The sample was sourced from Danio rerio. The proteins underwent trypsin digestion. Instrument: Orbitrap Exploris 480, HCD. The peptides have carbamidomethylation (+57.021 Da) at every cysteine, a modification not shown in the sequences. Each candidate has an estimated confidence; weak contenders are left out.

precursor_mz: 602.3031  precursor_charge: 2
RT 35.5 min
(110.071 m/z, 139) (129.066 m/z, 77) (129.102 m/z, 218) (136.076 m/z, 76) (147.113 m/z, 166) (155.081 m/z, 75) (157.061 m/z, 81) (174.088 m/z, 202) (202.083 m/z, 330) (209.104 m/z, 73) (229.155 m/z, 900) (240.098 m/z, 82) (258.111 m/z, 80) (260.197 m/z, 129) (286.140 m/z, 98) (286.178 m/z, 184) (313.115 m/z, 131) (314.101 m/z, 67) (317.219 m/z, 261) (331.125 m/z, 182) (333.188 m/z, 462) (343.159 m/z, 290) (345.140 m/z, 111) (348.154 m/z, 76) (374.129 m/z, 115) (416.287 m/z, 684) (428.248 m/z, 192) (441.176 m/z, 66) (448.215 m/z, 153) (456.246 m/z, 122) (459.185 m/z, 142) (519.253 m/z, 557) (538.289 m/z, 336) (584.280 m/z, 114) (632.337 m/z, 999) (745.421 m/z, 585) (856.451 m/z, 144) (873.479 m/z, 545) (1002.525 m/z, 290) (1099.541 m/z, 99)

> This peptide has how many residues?
It contains 11 residues.

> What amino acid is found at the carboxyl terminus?
R (arginine).

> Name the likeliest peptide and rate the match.
NSEQILADGTR 0.99

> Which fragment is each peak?
  632.337 y6
  745.421 y7
  519.253 y5
  873.479 y8
  333.188 y3
  202.083 b2
  1002.525 y9
  174.088 a2
  331.125 b3
  448.215 y4
  856.451 y8-NH3
  459.185 b4
  313.115 b3-H2O
  345.140 int(SEQ)
  240.098 int(EQ-H2O)
  258.111 int(EQ)
  314.101 b3-NH3
  441.176 b4-H2O

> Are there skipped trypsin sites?
Missed cleavages: none.

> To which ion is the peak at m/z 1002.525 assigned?
Identity of m/z 1002.525: y9 - the last 9 residues (EQILADGTR), charge 1+.

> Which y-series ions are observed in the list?
y3, y4, y5, y6, y7, y8 and y9.